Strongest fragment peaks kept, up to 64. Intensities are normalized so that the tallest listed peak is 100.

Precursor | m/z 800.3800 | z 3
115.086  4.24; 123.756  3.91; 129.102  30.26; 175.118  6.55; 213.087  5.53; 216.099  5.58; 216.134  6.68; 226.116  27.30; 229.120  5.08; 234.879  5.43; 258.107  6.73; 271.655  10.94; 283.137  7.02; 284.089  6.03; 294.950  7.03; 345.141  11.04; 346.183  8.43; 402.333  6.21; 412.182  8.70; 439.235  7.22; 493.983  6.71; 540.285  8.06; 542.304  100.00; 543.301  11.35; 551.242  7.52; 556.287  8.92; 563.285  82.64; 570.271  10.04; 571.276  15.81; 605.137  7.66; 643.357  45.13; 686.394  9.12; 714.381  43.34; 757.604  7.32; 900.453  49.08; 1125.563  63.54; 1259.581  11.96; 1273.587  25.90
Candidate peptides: {"SKPDATSISQEEPQGEATPVGNR picked at isotope +1": "80%", "SKPDATSISQ(deam)EEPQGEATPVGNR": "10%"}
The extra dalton could be deamidation or an isotope peak.
Protein match: Zinc finger and SCAN domain-containing protein 5C (ZSCAN5C, A6NGD5)
Residues: 300-322
Taxon: Homo sapiens
Observed mass: 2398.118 Da (M+1 peak)
Peak assignments under the best match: 175.118 (y1) | 213.087 (int. PD) | 216.099 (int. SQ) | 216.134 (b2) | 226.116 (int. PQ) | 258.107 (int. QE) | 271.655 (y5^2) | 283.137 (int. PQG) | 345.141 (int. SQE) | 346.183 (y3) | 412.182 (int. EPQG) | 542.304 (y5) | 563.285 (y11^2) | 643.357 (y6) | 714.381 (y7) | 900.453 (y9) | 1125.563 (y11) | 1273.587 (b12)

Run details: Sample: Homo sapiens. Digested with trypsin. Spectra were acquired by HCD fragmentation.